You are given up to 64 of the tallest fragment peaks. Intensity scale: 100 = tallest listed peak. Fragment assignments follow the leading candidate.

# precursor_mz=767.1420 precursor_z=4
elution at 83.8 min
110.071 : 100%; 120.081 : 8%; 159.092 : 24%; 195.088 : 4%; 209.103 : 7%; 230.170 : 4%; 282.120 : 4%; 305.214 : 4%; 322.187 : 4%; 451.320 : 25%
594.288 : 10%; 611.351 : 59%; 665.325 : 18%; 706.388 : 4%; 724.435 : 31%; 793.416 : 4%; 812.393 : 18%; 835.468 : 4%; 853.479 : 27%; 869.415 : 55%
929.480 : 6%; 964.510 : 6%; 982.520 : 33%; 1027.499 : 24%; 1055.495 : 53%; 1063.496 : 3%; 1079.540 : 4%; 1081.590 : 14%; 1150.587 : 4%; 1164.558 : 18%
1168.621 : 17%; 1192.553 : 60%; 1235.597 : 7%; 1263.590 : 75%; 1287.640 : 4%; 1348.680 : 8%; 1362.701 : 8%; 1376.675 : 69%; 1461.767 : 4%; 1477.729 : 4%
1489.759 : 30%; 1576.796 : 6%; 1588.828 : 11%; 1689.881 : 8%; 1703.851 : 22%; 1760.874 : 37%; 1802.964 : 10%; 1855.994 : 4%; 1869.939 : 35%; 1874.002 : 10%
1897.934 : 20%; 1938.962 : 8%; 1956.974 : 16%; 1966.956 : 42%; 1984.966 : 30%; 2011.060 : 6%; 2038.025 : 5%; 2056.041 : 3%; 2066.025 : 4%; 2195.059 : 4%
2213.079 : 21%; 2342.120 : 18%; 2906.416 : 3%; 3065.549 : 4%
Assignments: 451.320 [y1 +K(tmtpro)]; 611.351 [y2 +C(cam)]; 724.435 [y3 +L]; 853.479 [y4 +E]; 982.520 [y5 +E]; 1081.590 [y6 +V]; 1168.621 [y7 +S]; 1362.701 [y9 +GH]; 1477.729 [y10 +D]; 1576.796 [y11 +V]; 1689.881 [y12 +I]; 1802.964 [y13 +I]; 1874.002 [y14 +A]; 2011.060 [y15 +H]; 594.288 [b2 +(tmtpro)-C(cam)E]; 665.325 [b3 +A]; 812.393 [b4 +F]; 869.415 [b5 +G]; 1055.495 [b6 +W]; 1192.553 [b7 +H]; 1263.590 [b8 +A]; 1376.675 [b9 +I]; 1489.759 [b10 +I]; 1588.828 [b11 +V]; 1703.851 [b12 +D]; 1760.874 [b13 +G]; 1897.934 [b14 +H]; 1984.966 [b15 +S]; 2213.079 [b17 +VE]; 2342.120 [b18 +E]; 835.468 [y4-H2O]; 964.510 [y5-H2O]; 1855.994 [y14-H2O]; 1966.956 [b15-H2O]; 2066.025 [b16-H2O]; 2195.059 [b17-H2O]; 1027.499 [a6]; 1164.558 [a7]; 1235.597 [a8]; 1348.680 [a9]; 1461.767 [a10]; 1869.939 [a14]; 1956.974 [a15]; 3065.549 [parent]; 195.088 [int(GH)]; 209.103 [int(HA)]; 282.120 [int(GHS)]; 322.187 [int(HAI)]; 110.071 [imm. H]; 120.081 [imm. F]; 159.092 [imm. W]; 305.214 [tag ion]
Interpretation: (tmtpro)-C(cam)EAFGWHAIIVDGHSVEELC(cam)K(tmtpro) (very high, 99%)
Calculated monoisotopic mass: 3064.5396 Da
Precursor error: -0.2 ppm
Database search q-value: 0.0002
Source protein: Transketolase (Tkt, P50137)
Position in protein: 206-226
Protein's organism: Rattus norvegicus

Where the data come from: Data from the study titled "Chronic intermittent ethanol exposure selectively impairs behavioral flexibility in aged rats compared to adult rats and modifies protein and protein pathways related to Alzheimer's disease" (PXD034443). Biological source: Rattus norvegicus. Enzyme: trypsin. Source instrument: Q Exactive HF.